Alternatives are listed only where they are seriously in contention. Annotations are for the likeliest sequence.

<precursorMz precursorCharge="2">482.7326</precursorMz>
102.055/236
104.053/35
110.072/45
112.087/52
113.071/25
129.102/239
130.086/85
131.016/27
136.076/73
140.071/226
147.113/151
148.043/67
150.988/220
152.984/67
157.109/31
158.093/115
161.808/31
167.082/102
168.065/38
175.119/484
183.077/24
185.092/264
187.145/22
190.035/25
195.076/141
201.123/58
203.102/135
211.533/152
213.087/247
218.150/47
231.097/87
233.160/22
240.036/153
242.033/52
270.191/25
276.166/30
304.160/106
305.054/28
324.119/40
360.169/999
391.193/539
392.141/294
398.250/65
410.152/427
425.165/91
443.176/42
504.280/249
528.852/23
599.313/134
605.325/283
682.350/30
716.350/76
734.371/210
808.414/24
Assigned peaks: y3 = 391.193, y1 = 175.119, y5 = 605.325, y4 = 504.280, b2-H2O = 213.087, a1 = 102.055, y6 = 734.371, a2 = 203.102, y1-NH3 = 158.093, y2 = 304.160, b2 = 231.097, immonium R-NH3 = 112.087, b4-H2O = 443.176, y1-H2O = 157.109
Likeliest peptide: ETETLSER
Confidence: near certain
Elemental formula: C38H65N11O18 | Bond coverage: 6 of 7 | From protein: Peptide chain release factor 1 (prfA, P45872) | Position in protein: 87-94 | Observed mass: 963.451 Da | Order not shown by the fragments: E1-T2

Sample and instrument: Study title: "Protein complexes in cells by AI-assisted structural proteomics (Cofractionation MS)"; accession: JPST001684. Sample origin: Bacillus subtilis subsp. subtilis str. 168. Conditions of this sample: strain: 168. Digestion protease: trypsin. These spectra were measured on Q Exactive.